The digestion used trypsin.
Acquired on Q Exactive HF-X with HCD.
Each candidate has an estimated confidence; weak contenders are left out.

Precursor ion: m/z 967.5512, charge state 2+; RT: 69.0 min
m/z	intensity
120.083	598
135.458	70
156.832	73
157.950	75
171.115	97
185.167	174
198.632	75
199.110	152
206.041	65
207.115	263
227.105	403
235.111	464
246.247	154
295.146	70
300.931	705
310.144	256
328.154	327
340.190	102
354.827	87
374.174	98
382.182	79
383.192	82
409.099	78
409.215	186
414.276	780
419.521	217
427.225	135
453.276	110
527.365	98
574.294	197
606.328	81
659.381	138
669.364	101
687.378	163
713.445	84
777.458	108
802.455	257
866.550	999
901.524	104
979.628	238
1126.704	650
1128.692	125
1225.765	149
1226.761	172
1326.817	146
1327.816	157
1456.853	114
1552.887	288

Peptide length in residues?
It has 17 residues.

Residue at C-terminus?
Lysine, i.e. K.

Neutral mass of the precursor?
The calculation (m/z − 1.00728) × 2 returns 1933.088 Da.

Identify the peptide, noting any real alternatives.
1) AYFPETVFLPEILPGIK, 0.99

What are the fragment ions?
120.083 [F immonium], 171.115 [GI internal], 199.110 [PE-28 internal], 207.115 [a(2)], 227.105 [PE internal], 235.111 [b(2)], 310.144 [PET-18 internal], 328.154 [PET internal], 340.190 [LPE internal], 374.174 [FPE internal], 382.182 [b(3)], 414.276 [y(4)], 427.225 [PETV internal], 453.276 [LPEI internal], 527.365 [y(5)], 574.294 [PETVF internal], 687.378 [PETVFL internal], 866.550 [y(8)], 979.628 [y(9)], 1126.704 [y(10)], 1225.765 [y(11)], 1226.761 [y(11) M+1], 1326.817 [y(12)], 1327.816 [y(12) M+1], 1552.887 [y(14)]

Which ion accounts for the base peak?
m/z 866.550 = y(8); the last 8 residues (PEILPGIK), charge 1+.